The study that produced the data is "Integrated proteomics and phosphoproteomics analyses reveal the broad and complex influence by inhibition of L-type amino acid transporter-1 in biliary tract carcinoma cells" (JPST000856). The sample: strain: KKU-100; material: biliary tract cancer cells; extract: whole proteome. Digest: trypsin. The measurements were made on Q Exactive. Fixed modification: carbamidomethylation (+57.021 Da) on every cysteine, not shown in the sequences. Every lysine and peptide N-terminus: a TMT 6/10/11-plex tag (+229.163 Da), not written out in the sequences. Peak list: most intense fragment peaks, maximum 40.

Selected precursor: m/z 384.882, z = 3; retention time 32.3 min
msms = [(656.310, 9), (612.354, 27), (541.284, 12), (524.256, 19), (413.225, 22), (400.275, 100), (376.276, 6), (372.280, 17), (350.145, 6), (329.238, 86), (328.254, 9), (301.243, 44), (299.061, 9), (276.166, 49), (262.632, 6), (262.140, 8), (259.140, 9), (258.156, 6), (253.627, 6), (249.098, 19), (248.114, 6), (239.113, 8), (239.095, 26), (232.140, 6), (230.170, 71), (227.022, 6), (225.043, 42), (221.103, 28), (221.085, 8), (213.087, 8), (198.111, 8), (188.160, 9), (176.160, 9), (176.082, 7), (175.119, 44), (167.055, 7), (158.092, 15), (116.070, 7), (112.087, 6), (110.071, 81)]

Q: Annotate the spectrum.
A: y1 +R at 175.119; y2 +T at 276.166; y3 +H at 413.225; y4 +Q at 541.284; y5 +D at 656.310; b1 +V at 329.238; b2 +A at 400.275; b4 +PD at 612.354; y1-NH3 at 158.092; y2-H2O at 258.156; y2-NH3 at 259.140; y3-H2O(2+) at 198.111; y4-NH3 at 524.256; y4-H2O(2+) at 262.140; y4-NH3(2+) at 262.632; a1 at 301.243; a2 at 372.280; internal-PD at 213.087; internal-HT-H2O at 221.103; internal-HT at 239.113; immonium H at 110.071; immonium R-NH3 at 112.087; intact tag at 230.170

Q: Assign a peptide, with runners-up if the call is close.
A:
1. VAPDQHTR, probability 99%

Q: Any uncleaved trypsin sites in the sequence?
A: No missed sites.

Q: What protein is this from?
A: Fanconi anemia group A protein (FANCA, O15360), residues 1322 to 1329.